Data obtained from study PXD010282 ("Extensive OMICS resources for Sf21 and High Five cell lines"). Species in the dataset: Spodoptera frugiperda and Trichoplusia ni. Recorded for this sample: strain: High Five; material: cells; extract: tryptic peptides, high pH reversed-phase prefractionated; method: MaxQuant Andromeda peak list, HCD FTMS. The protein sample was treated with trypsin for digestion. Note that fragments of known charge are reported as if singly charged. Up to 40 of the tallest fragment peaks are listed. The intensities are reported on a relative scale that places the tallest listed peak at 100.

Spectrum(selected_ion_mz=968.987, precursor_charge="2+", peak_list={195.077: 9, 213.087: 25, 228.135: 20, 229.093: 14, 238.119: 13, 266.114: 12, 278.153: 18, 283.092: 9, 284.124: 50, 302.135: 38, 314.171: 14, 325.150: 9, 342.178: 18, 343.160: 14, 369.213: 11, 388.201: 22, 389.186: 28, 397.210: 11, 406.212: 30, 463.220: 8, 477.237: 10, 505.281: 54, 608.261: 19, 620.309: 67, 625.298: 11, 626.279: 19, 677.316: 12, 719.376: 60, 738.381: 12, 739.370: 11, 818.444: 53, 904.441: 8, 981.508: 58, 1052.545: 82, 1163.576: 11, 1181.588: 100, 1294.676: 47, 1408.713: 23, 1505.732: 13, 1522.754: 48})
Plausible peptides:
#1 ETALNNLEAYVVDVQMK [0.99]
Molecular formula: C84H137N21O29S; Calculated monoisotopic mass: 1935.9612 Da; Intensity explained: 90%; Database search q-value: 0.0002; Residues whose order the peaks leave open: E1-A3, M16-K17
Matched peaks: b2-18 = 213.09 | int LN = 228.14 | int NN = 229.09 | y2 = 278.15 | b3-18 = 284.12 | b3 = 302.14 | int LEA = 314.17 | int LNN = 342.18 | int DVQ = 343.16 | y3-18 = 388.20 | y3-17 = 389.19 | b4-18 = 397.21 | y3 = 406.21 | int EAYV = 463.22 | int LEAY = 477.24 | y4 = 505.28 | y5 = 620.31 | b6-18 = 625.30 | b6-17 = 626.28 | y6 = 719.38 | b7-18 = 738.38 | y7 = 818.44 | y8 = 981.51 | y9 = 1052.55 | y10-18 = 1163.58 | y10 = 1181.59 | y11 = 1294.68 | y12 = 1408.71 | y13-17 = 1505.73 | y13 = 1522.75